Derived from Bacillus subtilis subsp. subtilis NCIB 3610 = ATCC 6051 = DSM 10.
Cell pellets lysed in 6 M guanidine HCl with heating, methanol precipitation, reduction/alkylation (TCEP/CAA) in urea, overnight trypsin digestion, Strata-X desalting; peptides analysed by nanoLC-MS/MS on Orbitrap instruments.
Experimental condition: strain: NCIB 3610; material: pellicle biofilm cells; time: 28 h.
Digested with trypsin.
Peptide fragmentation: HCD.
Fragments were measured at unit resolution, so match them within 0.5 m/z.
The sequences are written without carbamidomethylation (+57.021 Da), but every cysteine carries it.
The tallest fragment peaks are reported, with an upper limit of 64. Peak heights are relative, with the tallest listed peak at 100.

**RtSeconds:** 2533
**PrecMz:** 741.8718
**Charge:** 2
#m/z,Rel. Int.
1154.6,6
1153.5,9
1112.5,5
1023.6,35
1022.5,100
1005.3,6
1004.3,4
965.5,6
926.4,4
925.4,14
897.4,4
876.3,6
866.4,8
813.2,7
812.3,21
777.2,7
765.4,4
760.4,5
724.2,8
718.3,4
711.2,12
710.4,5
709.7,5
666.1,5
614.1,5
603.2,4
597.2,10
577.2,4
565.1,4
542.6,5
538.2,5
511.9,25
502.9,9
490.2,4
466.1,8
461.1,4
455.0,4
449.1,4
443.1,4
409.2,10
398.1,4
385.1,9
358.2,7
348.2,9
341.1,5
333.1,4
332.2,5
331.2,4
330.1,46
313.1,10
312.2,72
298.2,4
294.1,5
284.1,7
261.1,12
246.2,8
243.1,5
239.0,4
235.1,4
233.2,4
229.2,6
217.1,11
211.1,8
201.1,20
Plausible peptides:
* LSEMPLTNGMYVK	99%
Theoretical neutral mass: 1481.7258 Da | Precursor error: +2.2 ppm | Intensity explained: 62% | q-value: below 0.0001 | Source protein: Uncharacterized protein YpmS (ypmS, P54179) | Position in protein: 155-167 | Species: Bacillus subtilis | Neutral mass: 1481.729 Da | Stretches of unproven order: L1-S2, P5-L6, G9-M10, V12-K13
Labelled peaks:
201.1	b(2)
229.2	y(2)-NH3
246.2	y(2)
312.2	b(3)-H2O
330.1	b(3)
409.2	y(3)
443.1	b(4)-H2O
461.1	b(4)
502.9	y(9)-H2O^2
511.9	y(9)^2
597.2	y(5)
711.2	y(6)
812.3	y(7)
813.2	y(7) 13C
925.4	y(8) or b(9)-H2O
1022.5	y(9)
1023.6	y(9) 13C
1153.5	y(10)
1154.6	y(10) 13C